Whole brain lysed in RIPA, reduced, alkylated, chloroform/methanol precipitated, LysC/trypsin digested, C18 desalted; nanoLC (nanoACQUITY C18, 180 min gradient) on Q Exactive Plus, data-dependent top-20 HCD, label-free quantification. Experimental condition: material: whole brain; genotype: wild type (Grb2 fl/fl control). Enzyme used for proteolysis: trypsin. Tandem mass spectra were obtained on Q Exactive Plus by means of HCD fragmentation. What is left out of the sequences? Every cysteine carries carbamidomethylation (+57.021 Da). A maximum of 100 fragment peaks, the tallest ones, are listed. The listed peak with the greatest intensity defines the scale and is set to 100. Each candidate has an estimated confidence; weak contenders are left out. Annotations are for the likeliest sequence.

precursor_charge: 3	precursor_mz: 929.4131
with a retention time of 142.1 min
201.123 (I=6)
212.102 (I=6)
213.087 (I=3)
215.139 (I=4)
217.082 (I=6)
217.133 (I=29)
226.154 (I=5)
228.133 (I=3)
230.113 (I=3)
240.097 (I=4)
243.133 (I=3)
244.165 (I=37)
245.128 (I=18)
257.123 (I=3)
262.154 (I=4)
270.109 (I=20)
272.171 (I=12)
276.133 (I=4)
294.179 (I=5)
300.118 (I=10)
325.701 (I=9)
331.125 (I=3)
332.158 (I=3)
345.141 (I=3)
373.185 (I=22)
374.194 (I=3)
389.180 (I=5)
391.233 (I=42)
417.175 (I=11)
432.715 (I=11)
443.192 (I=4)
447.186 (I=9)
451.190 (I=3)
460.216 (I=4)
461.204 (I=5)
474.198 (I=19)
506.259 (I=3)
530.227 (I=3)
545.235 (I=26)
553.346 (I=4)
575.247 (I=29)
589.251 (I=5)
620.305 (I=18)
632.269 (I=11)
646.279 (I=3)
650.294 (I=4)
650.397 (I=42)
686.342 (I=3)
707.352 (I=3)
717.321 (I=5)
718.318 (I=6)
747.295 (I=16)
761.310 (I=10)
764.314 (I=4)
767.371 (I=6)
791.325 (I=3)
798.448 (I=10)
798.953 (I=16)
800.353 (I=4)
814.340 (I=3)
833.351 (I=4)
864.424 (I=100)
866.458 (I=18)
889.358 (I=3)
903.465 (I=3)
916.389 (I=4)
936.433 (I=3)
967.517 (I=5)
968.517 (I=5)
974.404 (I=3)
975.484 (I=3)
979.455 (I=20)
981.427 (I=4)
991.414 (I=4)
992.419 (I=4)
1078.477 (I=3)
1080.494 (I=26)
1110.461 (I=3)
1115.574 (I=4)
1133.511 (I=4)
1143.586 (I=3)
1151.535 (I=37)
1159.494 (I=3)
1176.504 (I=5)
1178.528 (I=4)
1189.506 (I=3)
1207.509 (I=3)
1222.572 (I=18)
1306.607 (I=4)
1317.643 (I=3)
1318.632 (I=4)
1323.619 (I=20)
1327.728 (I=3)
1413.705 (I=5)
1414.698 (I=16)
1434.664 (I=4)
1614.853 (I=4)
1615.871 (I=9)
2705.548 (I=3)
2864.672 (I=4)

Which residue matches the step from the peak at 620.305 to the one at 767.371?
The step is 147.066; phenylalanine (F) has residue mass 147.068 and matches it.

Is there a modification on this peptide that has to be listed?
Modifications to report: none.

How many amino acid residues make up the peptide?
A total of 26 residues.

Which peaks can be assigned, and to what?
y2 at 294.179 | y3 at 391.233 | y4 at 506.259 | y6 at 620.305 | y7 at 767.371 | y8 at 864.424 | y8 2+ at 432.715 | y9 at 979.455 | y10 at 1080.494 | y11 at 1151.535 | y12 at 1222.572 | y13 at 1323.619 | b3 at 270.109 | b4 at 417.175 | b5 at 545.235 | b6 at 632.269 | b7 at 747.295 | b9 at 991.414 | y14-NH3 at 1434.664 | a4 at 389.180 | internal QT-H2O at 212.102 | internal DP at 213.087 | internal SE at 217.082 | internal PF-CO at 217.133 | internal QT at 230.113 | internal PF at 245.128 | internal QQ at 257.123 | internal FQ at 276.133 | internal SDP at 300.118 | internal QSD at 331.125 | internal PFS at 332.158 | internal SEQ at 345.141 | internal PFQ at 373.185 | internal SDPF at 447.186 | internal PFQS at 460.216 | internal PFSE at 461.204 | internal PFGGD at 474.198 | internal PFQSD at 575.247 | internal PFSEQQ at 717.321 | b9 isotope at 992.419

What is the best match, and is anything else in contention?
GDPFQSDPFSEQQTAATDPFGGDPFK
Match probability: 0.99

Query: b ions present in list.
b3, b4, b5, b6, b7 and b9.

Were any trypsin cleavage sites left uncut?
There are none.